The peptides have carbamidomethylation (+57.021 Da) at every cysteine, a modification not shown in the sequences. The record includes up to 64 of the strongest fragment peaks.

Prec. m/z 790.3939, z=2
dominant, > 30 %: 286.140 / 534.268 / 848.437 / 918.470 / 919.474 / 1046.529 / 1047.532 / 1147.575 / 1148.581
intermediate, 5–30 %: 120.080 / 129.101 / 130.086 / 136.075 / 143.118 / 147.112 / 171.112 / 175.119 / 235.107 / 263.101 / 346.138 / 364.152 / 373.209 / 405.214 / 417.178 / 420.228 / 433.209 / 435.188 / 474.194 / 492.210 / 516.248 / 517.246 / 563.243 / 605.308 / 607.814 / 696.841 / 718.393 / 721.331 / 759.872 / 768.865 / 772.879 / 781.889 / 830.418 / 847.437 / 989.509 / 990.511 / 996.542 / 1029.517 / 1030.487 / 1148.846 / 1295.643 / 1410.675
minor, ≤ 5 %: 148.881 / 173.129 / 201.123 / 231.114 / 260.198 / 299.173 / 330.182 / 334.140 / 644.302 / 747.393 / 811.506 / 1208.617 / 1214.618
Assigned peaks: 120.080 immonium F | 129.101 y1-H2O | 130.086 y1-NH3 | 143.118 a2 | 147.112 y1 | 171.112 b2 | 235.107 int(DF-CO) | 260.198 y2 | 263.101 int(DF) | 286.140 b3 | 299.173 int(LAN) | 334.140 int(ADF) | 346.138 int(DFT-H2O) | 364.152 int(DFT) | 405.214 a4 | 420.228 y3 | 433.209 b4 | 435.188 int(ADFT) | 516.248 b5-H2O | 517.246 y4-NH3 | 534.268 y4 | 605.308 y5 | 644.302 b7-H2O | 718.393 y6 | 781.889 parent-NH3 2+ | 830.418 y7-NH3 | 847.437 y7 | 918.470 y8 | 989.509 y9 | 1029.517 y10-NH3 | 1046.529 b11 | 1147.575 y11
Leading candidate: VADFTGAAELANCLK
Assignment confidence: very strong
Modified residues: only the fixed ones; Formula: C68H110N18O23S; Calculated mass: 1578.7712 Da; Precursor error: +1.3 ppm; Explained intensity: 54%; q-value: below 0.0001

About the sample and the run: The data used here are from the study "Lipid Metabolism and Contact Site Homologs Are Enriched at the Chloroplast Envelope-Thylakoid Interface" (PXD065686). The sample analysed here came from Lathyrus oleraceus. Conditions of this sample: material: chloroplast membrane fraction; extract: sucrose gradient membrane fraction, in-gel tryptic digest. The sample was digested using trypsin. The spectra were recorded on Orbitrap Eclipse.